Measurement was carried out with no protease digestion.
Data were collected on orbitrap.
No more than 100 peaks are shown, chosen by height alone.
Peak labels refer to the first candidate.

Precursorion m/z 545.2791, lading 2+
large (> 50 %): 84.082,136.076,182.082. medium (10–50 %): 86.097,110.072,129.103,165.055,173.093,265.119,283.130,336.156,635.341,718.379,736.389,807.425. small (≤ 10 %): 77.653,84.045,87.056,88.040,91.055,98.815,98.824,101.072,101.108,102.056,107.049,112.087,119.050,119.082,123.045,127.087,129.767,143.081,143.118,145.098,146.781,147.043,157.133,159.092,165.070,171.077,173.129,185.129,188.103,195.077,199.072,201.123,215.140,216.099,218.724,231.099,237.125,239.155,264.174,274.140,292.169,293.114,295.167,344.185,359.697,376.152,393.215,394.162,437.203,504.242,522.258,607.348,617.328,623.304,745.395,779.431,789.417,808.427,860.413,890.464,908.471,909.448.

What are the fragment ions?
182.08 y1; 136.08 Imm-Y; 84.08 Imm-K-NH3; 86.10 Imm-L/I; 283.13 y2; 807.43 b7; 718.38 b6-H2O; 173.09 TA internal; 635.34 b5; 265.12 y2-H2O; 736.39 b6; 336.16 y3-H2O; 84.05 Imm-E-H2O; 789.42 b7-H2O; 102.06 Imm-E; 522.26 b4; 231.10 TE internal; 145.10 TA-CO internal; 394.16 YTE internal; 292.17 b2; 779.43 a7; 908.47 b8; 890.46 b8-H2O; 376.15 YTE-H2O internal; 344.19 TEI internal; 607.35 a5; 504.24 b4-H2O; 359.70 b6-H2O^2+; 808.43 b7 iso1; 437.20 y4-H2O; 617.33 b5-H2O; 274.14 TAT internal; 393.22 b3; 264.17 a2; 215.14 IT internal; 101.11 a1

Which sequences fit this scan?
KYTEITATY (prob. 0.99)

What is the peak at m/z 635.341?
At m/z 635.341 the ion is b5, which denotes the first 5 residues (KYTEI), charge 1+.

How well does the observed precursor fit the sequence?
Theoretical m/z = 545.2768, thus error = +4.3 ppm.

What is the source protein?
Glycogen debranching enzyme (AGL, P35573), residues 511 to 519.

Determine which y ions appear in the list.
y1 and y2.